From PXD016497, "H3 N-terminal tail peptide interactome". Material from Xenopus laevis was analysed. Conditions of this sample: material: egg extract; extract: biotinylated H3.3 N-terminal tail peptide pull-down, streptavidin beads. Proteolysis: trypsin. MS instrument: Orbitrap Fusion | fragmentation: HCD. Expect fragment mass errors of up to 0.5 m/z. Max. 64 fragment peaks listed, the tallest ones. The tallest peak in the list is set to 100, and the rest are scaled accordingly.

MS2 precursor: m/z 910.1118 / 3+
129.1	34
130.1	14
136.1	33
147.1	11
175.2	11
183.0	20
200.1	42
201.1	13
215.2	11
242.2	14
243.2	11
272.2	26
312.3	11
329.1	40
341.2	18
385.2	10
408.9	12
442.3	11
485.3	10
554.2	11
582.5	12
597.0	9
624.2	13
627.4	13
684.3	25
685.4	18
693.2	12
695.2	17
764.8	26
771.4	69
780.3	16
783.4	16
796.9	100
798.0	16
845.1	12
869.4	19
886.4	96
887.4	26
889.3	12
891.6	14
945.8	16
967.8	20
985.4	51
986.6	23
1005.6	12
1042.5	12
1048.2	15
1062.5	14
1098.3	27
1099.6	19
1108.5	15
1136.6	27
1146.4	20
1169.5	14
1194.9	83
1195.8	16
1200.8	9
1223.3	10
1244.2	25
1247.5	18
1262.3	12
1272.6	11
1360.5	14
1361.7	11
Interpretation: AQEIAMQNHLPC[+31.9898]VYLVDSGGANLPR
ID confidence: 85%
Also possible: another sequence or form (prob. 15%)
Elemental formula: C116H186N34O38S2; Error: +1.0 ppm; Matched intensity: 49%; Bond coverage: 13 of 24; Measured neutral mass: 2727.314 Da
Assigned peaks: imm. Y (136.1) | y1 (175.2) | b2-NH3 (183.0) | b2 (200.1) | y2 (272.2) | b3 (329.1) | y3 (385.2) | b4 (442.3) | a5 (485.3) | y6 (627.4) | y7 (684.3) | y8 (771.4) | y15^2 (796.9) | b8-NH3 or y9-NH3 (869.4) | y9 or b8 (886.4) | y10 (985.4) | y11 (1098.3) | y20^2 or a10 (1108.5) | b10 (1136.6) | y22^2 (1200.8) | y13 (1360.5) | y13+i (1361.7)